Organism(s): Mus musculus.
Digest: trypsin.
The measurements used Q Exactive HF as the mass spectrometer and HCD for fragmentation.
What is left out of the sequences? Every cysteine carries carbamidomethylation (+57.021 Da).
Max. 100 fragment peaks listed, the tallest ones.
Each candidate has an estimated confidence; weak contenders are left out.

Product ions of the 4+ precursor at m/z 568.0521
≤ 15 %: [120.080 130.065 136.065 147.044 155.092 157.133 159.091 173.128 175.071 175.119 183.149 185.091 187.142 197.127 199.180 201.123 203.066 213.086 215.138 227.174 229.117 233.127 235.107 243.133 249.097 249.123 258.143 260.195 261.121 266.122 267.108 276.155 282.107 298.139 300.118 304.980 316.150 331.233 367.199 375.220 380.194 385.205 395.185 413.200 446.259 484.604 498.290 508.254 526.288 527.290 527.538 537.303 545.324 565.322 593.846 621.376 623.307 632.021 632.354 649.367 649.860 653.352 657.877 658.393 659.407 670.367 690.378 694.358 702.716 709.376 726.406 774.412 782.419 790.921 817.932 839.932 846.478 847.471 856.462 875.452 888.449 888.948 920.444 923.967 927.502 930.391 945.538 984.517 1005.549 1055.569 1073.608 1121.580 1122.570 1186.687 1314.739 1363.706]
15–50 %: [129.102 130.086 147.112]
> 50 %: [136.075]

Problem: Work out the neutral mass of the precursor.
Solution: 2268.179 Da, i.e. (m/z − 1.00728) × 4.

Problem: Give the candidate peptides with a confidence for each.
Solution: YPDSILEHQIQVRPFN(+0.98)ALK
Est. probability: 99%

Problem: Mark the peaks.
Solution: imm. Y at 136.08; y1 at 147.11; y1-NH3 at 130.09; y1-H2O at 129.10; int PD at 213.09; y3 at 331.23; int PDS at 300.12; int PD-CO at 185.09; imm. F at 120.08; a2 at 233.13; y14(2+) at 847.47; y12(2+) at 726.41; int DSI-H2O at 298.14; y2 at 260.20; int SI-CO at 173.13; y11(2+) at 657.88; int HQ at 266.12; y17(3+) at 670.37; int PDS-H2O at 282.11; y13(2+) at 790.92; int SI at 201.12; int PDSI at 413.20; int DSI at 316.15; y13-NH3(2+) at 782.42; y10 at 1186.69; int DS at 203.07; y9 at 1073.61; y6 at 690.38; int EH-H2O at 249.10; y4 at 446.26; int EH at 267.11; int LE-CO at 215.14; y11 at 1314.74; y18(3+) at 702.72; y10(2+) at 593.85; int IL-CO at 199.18; y16(3+) 13C at 632.35; int LE at 243.13; y8 at 945.54; b2 at 261.12; y16(3+) at 632.02; int IL at 227.17; y14(3+) at 565.32; y11-NH3(2+) at 649.37; y7 at 846.48; y9(2+) at 537.30; y12(3+) at 484.60; int DS-CO at 175.07; int PDSIL at 526.29

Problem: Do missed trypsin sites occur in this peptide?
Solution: No.

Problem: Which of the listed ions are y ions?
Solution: y1, y2, y3, y4, y6, y7, y8, y9, y10, y11, y12, y13, y14, y16, y17 and y18.

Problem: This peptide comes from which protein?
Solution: DNA replication licensing factor MCM4 (Mcm4, P49717), residues 248 to 266.

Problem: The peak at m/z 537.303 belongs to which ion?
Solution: The peak at m/z 537.303 comes from y9(2+), that is, the last 9 residues (QVRPFNALK), charge 2+.